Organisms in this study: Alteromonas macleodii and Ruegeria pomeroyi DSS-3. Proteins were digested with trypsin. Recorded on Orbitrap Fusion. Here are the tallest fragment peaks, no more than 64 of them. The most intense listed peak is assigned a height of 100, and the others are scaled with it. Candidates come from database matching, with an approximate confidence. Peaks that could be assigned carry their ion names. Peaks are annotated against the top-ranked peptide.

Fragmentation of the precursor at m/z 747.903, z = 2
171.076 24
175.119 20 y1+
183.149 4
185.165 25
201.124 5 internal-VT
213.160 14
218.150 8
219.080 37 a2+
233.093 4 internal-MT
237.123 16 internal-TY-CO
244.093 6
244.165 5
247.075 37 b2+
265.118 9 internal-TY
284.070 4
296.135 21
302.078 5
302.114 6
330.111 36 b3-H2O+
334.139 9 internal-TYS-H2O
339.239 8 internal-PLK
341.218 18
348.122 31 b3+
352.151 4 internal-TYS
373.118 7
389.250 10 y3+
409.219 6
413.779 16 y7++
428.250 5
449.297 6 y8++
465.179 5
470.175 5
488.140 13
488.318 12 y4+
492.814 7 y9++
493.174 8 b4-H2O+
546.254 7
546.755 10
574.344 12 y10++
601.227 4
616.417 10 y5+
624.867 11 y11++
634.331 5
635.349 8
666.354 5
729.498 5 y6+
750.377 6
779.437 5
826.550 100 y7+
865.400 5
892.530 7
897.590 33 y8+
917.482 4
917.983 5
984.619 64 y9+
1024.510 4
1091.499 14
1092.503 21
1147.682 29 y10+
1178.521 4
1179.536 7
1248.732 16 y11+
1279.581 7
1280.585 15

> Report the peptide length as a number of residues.
Residues: 13.

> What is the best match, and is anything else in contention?
DMTYSAPLKVTLR
Confidence: 99%
Lower-ranked matches: none
Likely also present: LVTSPEDDLAFER/2 at m/z 746.37, with b2+ 213.160, y5+ 635.349, y6+ 750.377, y7+ 865.400, y9+ 1091.499, y11+ 1279.581